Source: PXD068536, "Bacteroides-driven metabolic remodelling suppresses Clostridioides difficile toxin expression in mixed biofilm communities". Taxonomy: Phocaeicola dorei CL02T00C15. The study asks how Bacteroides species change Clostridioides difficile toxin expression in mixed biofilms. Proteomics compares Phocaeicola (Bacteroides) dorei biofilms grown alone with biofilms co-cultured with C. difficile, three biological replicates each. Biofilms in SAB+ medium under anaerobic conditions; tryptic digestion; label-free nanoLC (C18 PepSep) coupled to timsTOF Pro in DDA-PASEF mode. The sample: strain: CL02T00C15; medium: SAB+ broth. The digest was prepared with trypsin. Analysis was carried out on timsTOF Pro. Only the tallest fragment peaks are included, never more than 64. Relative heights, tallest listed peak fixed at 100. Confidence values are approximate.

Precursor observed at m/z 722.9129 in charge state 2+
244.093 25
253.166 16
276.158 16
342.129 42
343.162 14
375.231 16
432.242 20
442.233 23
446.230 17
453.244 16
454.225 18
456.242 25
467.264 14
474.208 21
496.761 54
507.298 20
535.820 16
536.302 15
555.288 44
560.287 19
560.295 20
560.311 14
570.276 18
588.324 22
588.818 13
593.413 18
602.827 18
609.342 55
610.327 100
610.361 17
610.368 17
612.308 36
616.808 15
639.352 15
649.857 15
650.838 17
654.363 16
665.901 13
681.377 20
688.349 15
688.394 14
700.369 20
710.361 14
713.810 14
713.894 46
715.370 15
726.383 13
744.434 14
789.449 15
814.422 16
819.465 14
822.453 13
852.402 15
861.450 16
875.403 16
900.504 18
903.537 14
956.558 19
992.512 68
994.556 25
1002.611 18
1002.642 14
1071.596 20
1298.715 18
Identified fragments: 276.158 y(2) | 375.231 y(3) | 432.242 y(4) | 852.402 y(8) | 588.324 y(11)++ | 593.413 b(5) | 956.558 b(8) | 507.298 b(9)++ | 1298.715 b(12) | 649.857 b(12)++ | 253.166 b(2)-NH3 | 713.894 prec-H2O++
Suggested sequence: LRPLIESFGGVEK
Chance of being right: 99%
Close rivals: none close
Formula: C66H109N17O19 | Calculated monoisotopic mass: 1443.8086 Da | Matched intensity: 17% | Bonds covered: 7 of 12 | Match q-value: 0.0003 | Measured neutral mass: 1443.811 Da | Order not fixed by the main ion series: L1-R2, P3-I5, E6-F8